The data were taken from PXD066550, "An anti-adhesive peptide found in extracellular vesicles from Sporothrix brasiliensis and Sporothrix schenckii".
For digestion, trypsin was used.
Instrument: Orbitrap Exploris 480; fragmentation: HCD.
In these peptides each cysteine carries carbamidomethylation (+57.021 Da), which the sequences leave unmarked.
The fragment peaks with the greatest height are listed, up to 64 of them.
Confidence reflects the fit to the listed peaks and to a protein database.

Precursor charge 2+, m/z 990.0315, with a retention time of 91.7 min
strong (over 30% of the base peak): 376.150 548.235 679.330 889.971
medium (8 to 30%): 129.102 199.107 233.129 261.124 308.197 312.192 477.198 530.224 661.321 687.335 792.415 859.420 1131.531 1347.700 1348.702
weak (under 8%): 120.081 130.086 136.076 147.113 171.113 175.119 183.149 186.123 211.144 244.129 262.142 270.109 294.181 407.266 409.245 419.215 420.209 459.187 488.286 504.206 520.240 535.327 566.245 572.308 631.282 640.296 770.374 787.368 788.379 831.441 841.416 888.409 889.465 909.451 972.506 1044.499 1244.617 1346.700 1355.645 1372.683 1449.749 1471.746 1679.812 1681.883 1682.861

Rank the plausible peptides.
LSPPIVQLSGVTFGYSADK
Estimated probability: 99%
Lower-ranked matches: none found

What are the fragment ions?
147.113 = y1, 262.142 = y2, 420.209 = y4, 640.296 = y6, 787.368 = y7, 888.409 = y8, 1044.499 = y10, 1131.531 = y11, 1244.617 = y12, 1372.683 = y13, 1471.746 = y14, 1681.883 = y16, 889.971 = y17++, 129.102 = y1-H2O, 130.086 = y1-NH3, 244.129 = y2-H2O, 566.245 = y5-NH3, 1355.645 = y13-NH3, 308.197 = internal PPI, 407.266 = internal PPIV, 535.327 = internal PPIVQ, 120.081 = F immonium, 136.076 = Y immonium

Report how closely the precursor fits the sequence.
With a calculated m/z of 990.0278, the error comes to +3.7 ppm.